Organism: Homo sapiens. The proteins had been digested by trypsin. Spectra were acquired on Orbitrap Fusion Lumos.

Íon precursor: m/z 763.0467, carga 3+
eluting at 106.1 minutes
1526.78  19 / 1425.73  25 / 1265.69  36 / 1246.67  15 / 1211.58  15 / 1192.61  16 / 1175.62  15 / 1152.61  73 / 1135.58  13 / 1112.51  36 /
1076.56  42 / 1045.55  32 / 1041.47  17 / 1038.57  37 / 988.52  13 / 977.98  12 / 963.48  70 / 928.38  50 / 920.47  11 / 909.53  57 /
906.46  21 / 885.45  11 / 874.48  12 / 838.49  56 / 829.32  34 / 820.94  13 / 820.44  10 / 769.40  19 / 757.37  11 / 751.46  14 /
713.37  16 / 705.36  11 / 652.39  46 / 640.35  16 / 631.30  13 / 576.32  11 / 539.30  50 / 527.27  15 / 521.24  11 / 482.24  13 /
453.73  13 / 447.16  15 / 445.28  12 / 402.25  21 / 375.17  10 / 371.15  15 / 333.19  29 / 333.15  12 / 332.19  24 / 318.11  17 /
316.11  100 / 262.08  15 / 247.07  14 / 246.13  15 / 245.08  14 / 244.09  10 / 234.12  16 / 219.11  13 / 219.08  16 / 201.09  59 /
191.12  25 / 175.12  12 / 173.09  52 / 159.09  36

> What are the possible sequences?
1) (pyro)-QGC(cam)KNEEVLAVLGHELGHWK [99%]

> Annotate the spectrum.
y8 = 963.48; b8 = 928.38; y9 = 1076.56; immonium W = 159.09; b10 = 1112.51; b7 = 829.32; y2 = 333.19; y7 = 906.46; y6 = 769.40; b9 = 1041.47; y5 = 640.35; y4 = 527.27; b11 = 1211.58; y10 = 1175.62; y11 = 1246.67; y8^2 = 482.24; y7^2 = 453.73; b18^2 = 977.98; b9^2 = 521.24; prec-NH3^3 = 757.37

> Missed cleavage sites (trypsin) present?
1 (after K4).